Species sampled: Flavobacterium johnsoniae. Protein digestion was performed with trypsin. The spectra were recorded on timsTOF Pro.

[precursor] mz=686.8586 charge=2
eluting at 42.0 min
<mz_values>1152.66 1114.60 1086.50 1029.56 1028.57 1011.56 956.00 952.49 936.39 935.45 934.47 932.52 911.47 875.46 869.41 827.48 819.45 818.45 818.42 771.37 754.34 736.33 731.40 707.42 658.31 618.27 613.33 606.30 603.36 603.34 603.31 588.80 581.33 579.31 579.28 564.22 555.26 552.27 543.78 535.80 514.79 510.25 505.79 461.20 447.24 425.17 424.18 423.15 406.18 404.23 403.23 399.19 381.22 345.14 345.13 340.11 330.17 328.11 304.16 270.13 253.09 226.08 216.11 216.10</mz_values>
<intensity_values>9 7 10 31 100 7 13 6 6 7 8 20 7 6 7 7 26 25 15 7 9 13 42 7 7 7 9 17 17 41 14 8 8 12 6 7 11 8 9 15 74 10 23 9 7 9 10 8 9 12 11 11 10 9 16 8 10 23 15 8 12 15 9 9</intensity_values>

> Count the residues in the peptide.
Residues: 12.

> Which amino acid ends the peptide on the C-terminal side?
R, that is, arginine.

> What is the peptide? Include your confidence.
  TNEPLSQSLVER 99%

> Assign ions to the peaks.
b2 216.10, y2 304.16, b3-17 328.11, b3 345.14, y3 403.23, b4-18 424.18, b4-17 425.17, y9-18^2 505.79, y9^2 514.79, y10^2 579.31, y5 603.34, y6 731.40, y7 818.45, b9-18 952.49, y9-17 1011.56, y9 1028.57